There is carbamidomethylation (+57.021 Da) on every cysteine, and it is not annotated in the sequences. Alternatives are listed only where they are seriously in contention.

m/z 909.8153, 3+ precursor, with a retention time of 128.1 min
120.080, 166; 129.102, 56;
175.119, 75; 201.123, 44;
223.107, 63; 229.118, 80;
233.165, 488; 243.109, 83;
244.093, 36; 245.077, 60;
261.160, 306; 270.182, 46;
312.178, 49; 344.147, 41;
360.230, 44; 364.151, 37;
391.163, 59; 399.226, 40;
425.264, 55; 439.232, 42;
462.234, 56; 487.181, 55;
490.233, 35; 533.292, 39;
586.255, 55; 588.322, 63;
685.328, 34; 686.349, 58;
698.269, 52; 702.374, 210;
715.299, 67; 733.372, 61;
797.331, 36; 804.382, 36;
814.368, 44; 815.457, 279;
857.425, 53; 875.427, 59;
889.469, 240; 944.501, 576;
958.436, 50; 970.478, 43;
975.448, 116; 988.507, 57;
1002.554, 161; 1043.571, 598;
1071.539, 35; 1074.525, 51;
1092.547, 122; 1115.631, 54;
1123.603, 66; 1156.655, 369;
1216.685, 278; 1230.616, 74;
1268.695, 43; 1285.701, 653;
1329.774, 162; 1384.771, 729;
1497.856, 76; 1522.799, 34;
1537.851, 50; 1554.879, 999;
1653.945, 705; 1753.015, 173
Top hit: FIVEDENQVVGIVELVEINYIHR
Estimated confidence: almost certain
Modified residues: none
Calculated mass: 2726.4279 Da
Explained intensity: 76%
Bonds covered: 17 of 22
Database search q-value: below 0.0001
Order not shown by the fragments: F1-I2, E4-Q8
What each peak is: F immonium = 120.080, y1 = 175.119, VE-28 internal = 201.123, VE internal = 229.118, a2 = 233.165, NQ internal = 243.109, EN internal = 244.093, ED internal = 245.077, b2 = 261.160, VGI internal = 270.182, y2 = 312.178, VED internal = 344.147, b3 = 360.230, GIVE internal = 399.226, y3 = 425.264, DENQ internal = 487.181, y4 = 588.322, y5 = 702.374, y6 = 815.457, y7 = 944.501, b8 = 975.448, y8 = 1043.571, b9 = 1074.525, y9 = 1156.655, b11 = 1230.616, y10 = 1285.701, y11 = 1384.771, y12 = 1497.856, y13-17 = 1537.851, y13 = 1554.879, y14 = 1653.945, y15 = 1753.015
Probable second peptide in the scan: FGADVITILGVAEDASIK (2+, m/z 910.00): b4 = 391.163, b5 = 490.233, y9 = 889.469, y10 = 1002.554, y11 = 1115.631, y12 = 1216.685, y13 = 1329.774

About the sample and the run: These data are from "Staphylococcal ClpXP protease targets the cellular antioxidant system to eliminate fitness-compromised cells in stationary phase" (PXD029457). Sample organism: Staphylococcus aureus. The proteins were cleaved with trypsin. The data come from Orbitrap Fusion Lumos.